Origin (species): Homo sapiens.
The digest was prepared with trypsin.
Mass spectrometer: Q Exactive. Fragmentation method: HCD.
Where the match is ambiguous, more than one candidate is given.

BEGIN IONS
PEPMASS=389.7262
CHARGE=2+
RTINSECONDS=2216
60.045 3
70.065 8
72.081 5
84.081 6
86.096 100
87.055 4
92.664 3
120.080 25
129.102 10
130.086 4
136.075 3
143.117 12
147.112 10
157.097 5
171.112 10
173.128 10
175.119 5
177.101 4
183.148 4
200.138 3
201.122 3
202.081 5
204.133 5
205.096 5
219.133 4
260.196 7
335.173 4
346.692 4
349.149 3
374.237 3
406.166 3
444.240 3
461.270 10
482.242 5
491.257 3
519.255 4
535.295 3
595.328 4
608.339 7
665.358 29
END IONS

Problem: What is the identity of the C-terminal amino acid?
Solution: Lysine, written K.

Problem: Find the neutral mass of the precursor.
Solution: The calculation (m/z − 1.00728) × 2 returns 777.438 Da.

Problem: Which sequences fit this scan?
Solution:
1. LGFSNLK | 99%

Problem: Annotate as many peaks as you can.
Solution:
mz,ion
60.045,Imm-S
84.081,Imm-K-NH3
86.096,Imm-L/I
87.055,Imm-N
120.080,Imm-F
129.102,y1-H2O
130.086,y1-NH3
143.117,a2
147.112,y1
171.112,b2
177.101,internal GF-CO
202.081,internal SN
205.096,internal GF
260.196,y2
349.149,internal FSN
374.237,y3
444.240,y4-NH3
461.270,y4
491.257,a5
519.255,b5
608.339,y5
665.358,y6

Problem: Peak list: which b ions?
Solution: b2 and b5.

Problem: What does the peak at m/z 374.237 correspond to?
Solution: mz=374.237; ion=y3; description=the last 3 residues (NLK), charge 1+

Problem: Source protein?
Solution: Scavenger receptor cysteine-rich domain-containing protein DMBT1 (DMBT1, Q9UGM3), residues 1806 to 1812.